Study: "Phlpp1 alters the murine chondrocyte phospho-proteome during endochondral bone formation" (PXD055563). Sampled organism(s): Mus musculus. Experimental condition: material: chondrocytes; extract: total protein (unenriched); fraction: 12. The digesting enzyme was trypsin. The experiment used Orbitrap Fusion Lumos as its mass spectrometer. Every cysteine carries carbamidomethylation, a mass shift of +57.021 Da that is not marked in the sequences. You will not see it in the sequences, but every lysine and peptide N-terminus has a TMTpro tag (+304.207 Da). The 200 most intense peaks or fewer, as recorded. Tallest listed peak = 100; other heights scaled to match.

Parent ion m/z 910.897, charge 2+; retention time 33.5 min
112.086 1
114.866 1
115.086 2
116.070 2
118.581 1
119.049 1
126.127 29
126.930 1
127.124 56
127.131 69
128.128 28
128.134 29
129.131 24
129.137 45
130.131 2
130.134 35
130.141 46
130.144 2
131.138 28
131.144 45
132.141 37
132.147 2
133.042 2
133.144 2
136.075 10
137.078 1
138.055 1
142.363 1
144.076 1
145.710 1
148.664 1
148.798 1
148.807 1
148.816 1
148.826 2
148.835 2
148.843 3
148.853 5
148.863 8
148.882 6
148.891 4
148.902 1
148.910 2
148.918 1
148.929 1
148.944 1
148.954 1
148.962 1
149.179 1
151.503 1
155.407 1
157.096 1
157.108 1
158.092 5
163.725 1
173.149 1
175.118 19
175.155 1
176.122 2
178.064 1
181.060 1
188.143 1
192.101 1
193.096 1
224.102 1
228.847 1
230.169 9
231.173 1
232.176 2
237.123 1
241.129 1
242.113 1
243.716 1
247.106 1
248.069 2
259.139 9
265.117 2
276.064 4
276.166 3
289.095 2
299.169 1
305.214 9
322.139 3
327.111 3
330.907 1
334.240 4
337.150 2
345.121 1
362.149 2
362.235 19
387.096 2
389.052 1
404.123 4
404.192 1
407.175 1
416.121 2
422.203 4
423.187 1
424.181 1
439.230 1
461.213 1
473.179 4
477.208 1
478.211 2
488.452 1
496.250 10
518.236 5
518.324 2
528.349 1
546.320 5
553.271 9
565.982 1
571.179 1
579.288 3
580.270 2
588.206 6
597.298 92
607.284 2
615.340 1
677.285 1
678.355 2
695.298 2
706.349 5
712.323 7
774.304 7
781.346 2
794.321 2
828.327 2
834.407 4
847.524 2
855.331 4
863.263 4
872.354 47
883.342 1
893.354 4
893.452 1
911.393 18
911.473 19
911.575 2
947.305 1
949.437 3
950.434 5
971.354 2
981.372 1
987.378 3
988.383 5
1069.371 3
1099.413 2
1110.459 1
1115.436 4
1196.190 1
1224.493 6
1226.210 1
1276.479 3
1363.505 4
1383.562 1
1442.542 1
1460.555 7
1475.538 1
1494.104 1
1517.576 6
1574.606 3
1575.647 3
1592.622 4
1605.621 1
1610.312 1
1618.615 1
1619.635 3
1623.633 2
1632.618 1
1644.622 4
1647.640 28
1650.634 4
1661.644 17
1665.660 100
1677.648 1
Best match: GPSCQDCDTGYTR
Confidence: very high, 99%
Modifications: only the fixed ones; Chemical formula: C66[13C]7H114N20[15N]2O28S2; Theoretical neutral mass: 1819.7790 Da; Intensity explained: 66%; Bond coverage: 11 of 12; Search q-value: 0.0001; Taxon: Mus musculus; Precursor neutral mass: 1819.779 Da
Marked peaks: 597.298 = y5 | 127.131 = tag reporter | 127.124 = tag reporter | 872.354 = y7 | 130.141 = tag reporter | 131.144 = tag reporter | 129.137 = tag reporter | 132.141 = tag reporter | 130.134 = tag reporter | 126.127 = tag reporter | 128.134 = tag reporter | 131.138 = tag reporter | 128.128 = tag reporter | 129.131 = tag reporter | 175.118 = y1 | 362.235 = b1 | 496.250 = y4 | 136.075 = immonium Y | 259.139 = y2-NH3 | 305.214 = intact tag | 712.323 = y6 | 1224.493 = b8 | 588.206 = int(PSCQD) | 706.349 = b4 | 546.320 = b3 | 158.092 = y1-NH3 | 422.203 = y3-NH3 | 834.407 = b5 | 473.179 = int(PSCQ) | 855.331 = y7-NH3 | 404.123 = int(CQD) | 1115.436 = y9 | 276.064 = int(DC) | 334.240 = a1 | 949.437 = b6 | 327.111 = int(PSC-H2O) | 322.139 = int(TGY) | 579.288 = y5-H2O | 276.166 = y2 | 987.378 = y8 | 133.042 = immonium C(cam) | 289.095 = int(CQ) | 580.270 = y5-NH3 | 265.117 = int(YT) | 133.144 = tag reporter | 518.324 = a3 | 130.131 = tag reporter | 132.147 = tag reporter | 695.298 = y6-NH3 | 130.144 = tag reporter | 176.122 = y1 13C | 678.355 = a4 | 248.069 = int(SC) | 439.230 = y3 | 237.123 = int(YT-CO) | 137.078 = immonium Y 13C | 345.121 = int(PSC) | 157.108 = y1-H2O | 247.106 = int(YT-H2O) | 423.187 = int(TGYT) | 112.086 = immonium R-NH3